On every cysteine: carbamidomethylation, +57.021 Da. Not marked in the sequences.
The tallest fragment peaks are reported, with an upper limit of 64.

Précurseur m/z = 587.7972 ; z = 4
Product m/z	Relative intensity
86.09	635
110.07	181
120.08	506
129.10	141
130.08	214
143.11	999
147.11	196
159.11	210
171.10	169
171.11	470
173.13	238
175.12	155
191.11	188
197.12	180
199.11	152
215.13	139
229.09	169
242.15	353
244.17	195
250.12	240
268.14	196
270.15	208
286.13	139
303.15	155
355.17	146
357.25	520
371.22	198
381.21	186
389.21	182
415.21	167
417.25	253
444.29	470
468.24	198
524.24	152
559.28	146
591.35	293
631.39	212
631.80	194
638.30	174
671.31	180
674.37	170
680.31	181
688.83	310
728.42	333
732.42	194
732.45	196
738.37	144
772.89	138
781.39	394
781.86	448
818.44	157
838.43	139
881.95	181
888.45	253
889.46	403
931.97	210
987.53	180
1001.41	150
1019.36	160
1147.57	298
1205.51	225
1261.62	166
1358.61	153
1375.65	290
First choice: GIAFPTSISVNNCVCHFSPLK
Confidence: fairly confident
Molecular formula: C104H162N28O30S2
Precursor error: +6.1 ppm
Share of listed intensity explained: 24%
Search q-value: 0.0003
Taxon: Homo sapiens
Observed mass: 2347.160 Da
Stretches of unproven order: G1-I2, P5-V10, N11-V14, C15-H16, P19-L20
Identified fragments: {"immonium L/I": 86.09, "y1": 147.11, "b2": 171.11, "b3": 242.15, "y3": 357.25, "b4": 389.21, "y4": 444.29, "y5": 591.35, "y7": 888.45, "y11-NH3": 1358.61, "y11": 1375.65}

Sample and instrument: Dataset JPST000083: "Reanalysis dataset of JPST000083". Taxonomy: Homo sapiens. Digestion enzyme: trypsin. Acquisition was done on TripleTOF 5600.